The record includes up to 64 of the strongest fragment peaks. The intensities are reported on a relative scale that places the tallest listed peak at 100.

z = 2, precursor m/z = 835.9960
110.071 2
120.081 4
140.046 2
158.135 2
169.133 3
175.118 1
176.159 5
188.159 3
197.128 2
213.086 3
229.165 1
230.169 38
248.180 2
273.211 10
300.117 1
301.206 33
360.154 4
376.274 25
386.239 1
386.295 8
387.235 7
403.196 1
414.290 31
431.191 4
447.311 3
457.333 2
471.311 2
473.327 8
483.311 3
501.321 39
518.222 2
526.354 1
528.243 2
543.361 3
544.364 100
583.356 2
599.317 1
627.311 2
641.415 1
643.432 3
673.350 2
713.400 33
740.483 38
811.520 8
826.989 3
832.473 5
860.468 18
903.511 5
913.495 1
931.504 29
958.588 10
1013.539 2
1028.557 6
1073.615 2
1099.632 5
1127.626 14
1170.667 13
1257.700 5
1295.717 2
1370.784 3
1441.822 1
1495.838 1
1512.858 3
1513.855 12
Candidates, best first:
- [TMT6plex]-ALSPDFAPVPAK[TMT6plex] [99%]
Modified residues: a TMT 6/10/11-plex tag on the N-terminus and a TMT 6/10/11-plex tag on K12
Formula: C73[13C]8H129N15[15N]2O20
Theoretical neutral mass: 1669.9809 Da
Mass error: -2.1 ppm
Matched intensity: 90%
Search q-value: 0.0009
Order not fixed by the main ion series: none
Assignments:
* 544.364 = y3
* 501.321 = b3
* 230.169 = intact tag
* 740.483 = y5
* 713.400 = b5
* 301.206 = b1
* 414.290 = b2
* 931.504 = b7
* 376.274 = y1
* 860.468 = b6
* 1127.626 = b9
* 1170.667 = y9
* 273.211 = a1
* 958.588 = y7
* 386.295 = a2
* 811.520 = y6
* 473.327 = a3
* 1028.557 = b8
* 1099.632 = a9
* 903.511 = a7
* 832.473 = a6
* 1257.700 = y10
* 431.191 = int PDFA
* 120.081 = Imm-F
* 360.154 = int PDF
* 169.133 = int PV-CO
* 826.989 = precursor-H2O^2
* 483.311 = b3-H2O
* 447.311 = y2
* 643.432 = y4
* 213.086 = int PD
* 1370.784 = y11
* 528.243 = int PDFAP
* 197.128 = int PV
* 627.311 = int PDFAPV
* 1073.615 = y8
* 1295.717 = b11
* 913.495 = b7-H2O
* 300.117 = int SPD
* 526.354 = y3-H2O

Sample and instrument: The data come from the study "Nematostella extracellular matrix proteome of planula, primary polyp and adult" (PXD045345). Organism of origin: Nematostella vectensis. Sample details: material: decellularized mesoglea (extracellular matrix). The protein sample was treated with trypsin for digestion. The mass spectrometer used for acquisition was Q Exactive.